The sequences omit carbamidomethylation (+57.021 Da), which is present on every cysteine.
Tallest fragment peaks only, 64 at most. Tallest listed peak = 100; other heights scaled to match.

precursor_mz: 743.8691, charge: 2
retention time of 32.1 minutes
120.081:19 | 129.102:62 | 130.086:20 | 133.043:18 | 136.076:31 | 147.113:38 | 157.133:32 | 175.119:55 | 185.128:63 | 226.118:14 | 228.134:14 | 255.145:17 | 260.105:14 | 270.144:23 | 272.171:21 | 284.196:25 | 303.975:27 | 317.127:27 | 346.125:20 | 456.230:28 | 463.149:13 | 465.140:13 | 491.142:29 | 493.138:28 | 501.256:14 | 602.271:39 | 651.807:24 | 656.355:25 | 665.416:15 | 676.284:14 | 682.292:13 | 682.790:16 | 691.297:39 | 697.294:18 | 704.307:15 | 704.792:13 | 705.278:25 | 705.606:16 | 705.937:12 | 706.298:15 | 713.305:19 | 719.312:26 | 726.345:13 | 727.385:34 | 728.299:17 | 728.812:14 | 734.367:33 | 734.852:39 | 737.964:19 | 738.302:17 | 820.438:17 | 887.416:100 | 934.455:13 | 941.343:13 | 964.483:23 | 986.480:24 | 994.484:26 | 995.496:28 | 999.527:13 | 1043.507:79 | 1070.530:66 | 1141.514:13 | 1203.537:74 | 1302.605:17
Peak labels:
y1 +R 175.12
y4 +GSH 456.23
y6 +SL 656.36
y7 +A 727.39
y8 +C 887.42
y9 +V 986.48
y10 +G 1043.51
y11 +C 1203.54
y11++ 602.27
y12 +V 1302.61
y12++ 651.81
b2 +AL 185.13
b3 +V 284.20
a2 157.13
internal VC 260.11
internal VCG 317.13
immonium C(cam) 133.04
Top candidate: ALVCGVCASLGSHR
Confidence in the match: 0.99
Calculated monoisotopic mass: 1485.7181 Da
Mass error: +3.8 ppm
Bonds covered: 9 of 13
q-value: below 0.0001
Organism: Homo sapiens
Precursor neutral mass: 1485.724 Da
Residues the ladder does not order: A1-L2, S9-L10, G11-H13

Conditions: Material from Homo sapiens was analysed. The sample: run type: blank. Protein digestion was performed with trypsin. Data were collected with HCD fragmentation on Q Exactive HF.